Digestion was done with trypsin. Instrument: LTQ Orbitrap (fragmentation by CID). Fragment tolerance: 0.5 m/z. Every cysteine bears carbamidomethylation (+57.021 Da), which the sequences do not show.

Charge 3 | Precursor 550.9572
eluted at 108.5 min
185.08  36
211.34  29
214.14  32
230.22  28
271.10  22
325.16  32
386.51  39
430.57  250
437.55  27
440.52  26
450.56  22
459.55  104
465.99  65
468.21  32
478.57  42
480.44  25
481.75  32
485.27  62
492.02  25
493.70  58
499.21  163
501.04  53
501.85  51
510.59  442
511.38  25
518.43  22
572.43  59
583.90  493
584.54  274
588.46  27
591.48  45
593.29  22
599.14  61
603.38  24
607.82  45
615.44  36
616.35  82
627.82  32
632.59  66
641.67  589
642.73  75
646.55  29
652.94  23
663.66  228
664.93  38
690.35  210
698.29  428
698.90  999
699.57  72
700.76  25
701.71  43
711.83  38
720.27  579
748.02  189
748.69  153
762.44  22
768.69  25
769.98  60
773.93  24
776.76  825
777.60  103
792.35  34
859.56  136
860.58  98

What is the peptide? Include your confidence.
VGVNDFCPVGFGVKR
Match confidence: fairly high, 90%
Other candidates: none in contention

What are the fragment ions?
- y(4), 459.55
- y(6), 663.66
- y(8), 859.56
- y(8)^2, 430.57
- y(9)^2, 510.59
- y(10)^2, 583.90
- y(11)^2, 641.67
- y(12)^2, 698.29
- y(13)^2, 748.02
- y(13)^3, 499.21
- y(14)^2, 776.76
- b(12)-H2O^2, 616.35

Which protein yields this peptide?
Biglycan (BGN, P21809), residues 316 to 330; it is shared, with other genes numbering 1.

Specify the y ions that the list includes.
y4, y6, y8, y9, y10, y11, y12, y13 and y14.

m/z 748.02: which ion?
m/z 748.02 is due to y(13)^2, that is, the last 13 residues (VNDFCPVGFGVKR), charge 2+.